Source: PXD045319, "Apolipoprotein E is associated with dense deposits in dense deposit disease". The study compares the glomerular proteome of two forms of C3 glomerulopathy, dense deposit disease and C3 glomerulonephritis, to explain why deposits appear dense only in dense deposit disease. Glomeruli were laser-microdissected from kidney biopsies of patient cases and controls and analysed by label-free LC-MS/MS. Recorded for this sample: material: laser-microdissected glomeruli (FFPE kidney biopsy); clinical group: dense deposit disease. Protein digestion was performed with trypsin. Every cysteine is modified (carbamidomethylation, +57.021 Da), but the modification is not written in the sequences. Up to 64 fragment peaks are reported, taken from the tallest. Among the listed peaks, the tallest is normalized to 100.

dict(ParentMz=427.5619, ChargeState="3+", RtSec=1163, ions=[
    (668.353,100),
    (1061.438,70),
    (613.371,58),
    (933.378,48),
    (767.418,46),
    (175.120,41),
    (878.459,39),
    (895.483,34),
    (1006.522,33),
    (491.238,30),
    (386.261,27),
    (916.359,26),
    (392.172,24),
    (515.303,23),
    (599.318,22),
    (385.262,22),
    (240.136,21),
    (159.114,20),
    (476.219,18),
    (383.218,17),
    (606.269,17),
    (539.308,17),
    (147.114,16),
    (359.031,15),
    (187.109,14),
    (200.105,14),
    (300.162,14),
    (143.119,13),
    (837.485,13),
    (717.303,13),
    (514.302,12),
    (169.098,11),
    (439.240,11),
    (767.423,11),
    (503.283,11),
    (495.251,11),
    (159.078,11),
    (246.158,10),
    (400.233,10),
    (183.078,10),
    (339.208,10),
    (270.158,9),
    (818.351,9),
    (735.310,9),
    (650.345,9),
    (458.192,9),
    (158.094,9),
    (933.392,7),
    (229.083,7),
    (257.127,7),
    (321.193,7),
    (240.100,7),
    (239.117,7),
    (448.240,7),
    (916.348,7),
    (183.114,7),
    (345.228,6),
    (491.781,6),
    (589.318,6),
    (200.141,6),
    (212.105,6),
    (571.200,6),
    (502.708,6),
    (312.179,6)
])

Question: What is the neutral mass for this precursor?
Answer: 1279.664 Da, which is the difference m/z − 1.00728 multiplied by 3.

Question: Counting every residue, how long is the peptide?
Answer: Number of residues: 12.

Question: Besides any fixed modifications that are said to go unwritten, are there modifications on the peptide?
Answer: Yes, the peptide has deamidation on Q7.

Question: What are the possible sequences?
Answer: VSAQQVQ(deam)GVHAR
Confidence in the match: very high

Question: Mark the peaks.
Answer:
158.094 → y1-NH3
159.114 → a2
169.098 → b2-H2O
175.120 → y1
187.109 → b2
240.136 → b3-H2O
246.158 → y2
270.158 → y5++
383.218 → y3
448.240 → y8++
539.308 → y5
668.353 → y6
767.418 → y7
878.459 → y8-NH3
895.483 → y8
1006.522 → y9-NH3

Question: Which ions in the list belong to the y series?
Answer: y1, y2, y3, y5, y6, y7 and y8.

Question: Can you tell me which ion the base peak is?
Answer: m/z 668.353: y6, the last 6 residues (QGVHAR), charge 1+.

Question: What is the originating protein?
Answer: Secreted phosphoprotein 24 (SPP2, Q13103), residues 122 to 133.